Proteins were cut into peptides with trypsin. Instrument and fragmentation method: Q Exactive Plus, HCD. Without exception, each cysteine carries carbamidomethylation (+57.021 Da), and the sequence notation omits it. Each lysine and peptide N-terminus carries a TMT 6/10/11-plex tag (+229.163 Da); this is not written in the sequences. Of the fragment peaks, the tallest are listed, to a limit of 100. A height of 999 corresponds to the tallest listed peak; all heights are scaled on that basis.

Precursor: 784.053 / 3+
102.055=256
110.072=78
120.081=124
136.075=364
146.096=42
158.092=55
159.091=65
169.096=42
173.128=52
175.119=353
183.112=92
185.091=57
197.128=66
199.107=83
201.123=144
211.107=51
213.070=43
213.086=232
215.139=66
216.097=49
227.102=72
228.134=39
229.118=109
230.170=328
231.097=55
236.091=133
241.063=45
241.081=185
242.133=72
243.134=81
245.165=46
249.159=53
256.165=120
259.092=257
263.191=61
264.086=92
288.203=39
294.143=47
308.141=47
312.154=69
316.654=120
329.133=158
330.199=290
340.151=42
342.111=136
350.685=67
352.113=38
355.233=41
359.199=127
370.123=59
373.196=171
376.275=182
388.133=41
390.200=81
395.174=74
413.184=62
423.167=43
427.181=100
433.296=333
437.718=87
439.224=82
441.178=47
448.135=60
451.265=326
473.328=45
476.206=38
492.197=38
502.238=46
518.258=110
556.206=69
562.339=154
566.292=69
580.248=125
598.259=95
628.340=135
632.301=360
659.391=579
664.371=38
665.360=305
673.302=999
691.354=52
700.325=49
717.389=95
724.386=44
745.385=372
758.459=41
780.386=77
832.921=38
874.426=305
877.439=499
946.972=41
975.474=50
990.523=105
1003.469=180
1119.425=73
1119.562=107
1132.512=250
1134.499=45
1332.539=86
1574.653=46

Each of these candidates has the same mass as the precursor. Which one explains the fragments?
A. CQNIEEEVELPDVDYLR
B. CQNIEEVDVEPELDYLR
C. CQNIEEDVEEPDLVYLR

A; CQNIEEEVELPDVDYLR.

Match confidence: 99%
Peak assignments: {"175.12": "y1", "288.20": "y2", "451.27": "y3", "566.29": "y4", "665.36": "y5", "780.39": "y6", "877.44": "y7", "439.22": "y7^2", "990.52": "y8", "1119.56": "y9", "390.20": "b1", "518.26": "b2", "632.30": "b3", "745.39": "b4", "874.43": "b5", "1003.47": "b6", "1132.51": "b7", "158.09": "y1-NH3", "717.39": "a4", "975.47": "a6", "312.15": "PDV internal", "370.12": "EEE-H2O internal", "388.13": "EEE internal", "427.18": "PDVD internal", "102.06": "imm(E)", "136.08": "imm(Y)", "230.17": "tag ion"}